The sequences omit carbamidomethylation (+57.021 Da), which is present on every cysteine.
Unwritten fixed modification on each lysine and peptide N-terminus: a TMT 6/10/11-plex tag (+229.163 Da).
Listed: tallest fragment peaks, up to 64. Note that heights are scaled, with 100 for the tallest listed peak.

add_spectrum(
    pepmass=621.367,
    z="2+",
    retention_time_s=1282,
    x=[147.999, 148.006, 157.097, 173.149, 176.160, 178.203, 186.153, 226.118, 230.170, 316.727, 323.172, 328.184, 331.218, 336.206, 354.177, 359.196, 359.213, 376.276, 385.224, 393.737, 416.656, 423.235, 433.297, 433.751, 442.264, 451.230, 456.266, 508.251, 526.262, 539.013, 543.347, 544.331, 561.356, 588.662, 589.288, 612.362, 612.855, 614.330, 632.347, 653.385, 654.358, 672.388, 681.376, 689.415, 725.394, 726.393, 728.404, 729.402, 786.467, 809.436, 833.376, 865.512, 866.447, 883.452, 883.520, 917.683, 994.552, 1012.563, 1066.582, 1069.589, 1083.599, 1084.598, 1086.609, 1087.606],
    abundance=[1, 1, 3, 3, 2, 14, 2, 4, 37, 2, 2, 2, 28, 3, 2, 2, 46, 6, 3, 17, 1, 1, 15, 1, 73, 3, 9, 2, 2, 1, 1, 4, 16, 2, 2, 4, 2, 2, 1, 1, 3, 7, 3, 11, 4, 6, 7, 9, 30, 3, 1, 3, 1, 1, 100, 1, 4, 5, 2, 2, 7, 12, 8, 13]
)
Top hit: EPPQQGK
Conf.: confident
PTMs: only the fixed ones
Elemental formula: C49[13C]8H94N12[15N]2O16
Calculated mass: 1240.7181 Da
Share of listed intensity explained: 76%
Taxon: Mus musculus
Annotation:
226.118  internal-PQ
230.170  whole tag
323.172  internal-PPQ
331.218  a1
354.177  internal-PQQ
359.213  b1
376.276  y1
385.224  y5-NH3²⁺
393.737  y5²⁺
433.297  y2
433.751  y6-NH3²⁺
442.264  y6²⁺
451.230  internal-PPQQ
456.266  b2
508.251  internal-PPQQG
543.347  y3-H2O
544.331  y3-NH3
561.356  y3
612.362  precursor-H2O²⁺
612.855  precursor-NH3²⁺
653.385  a4
672.388  y4-NH3
681.376  b4
689.415  y4
786.467  y5
809.436  b5
883.520  y6

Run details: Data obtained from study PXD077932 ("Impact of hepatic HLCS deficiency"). Origin (species): Mus musculus. The peptides come from proteins digested with trypsin. Acquisition: HCD on Orbitrap Fusion Lumos.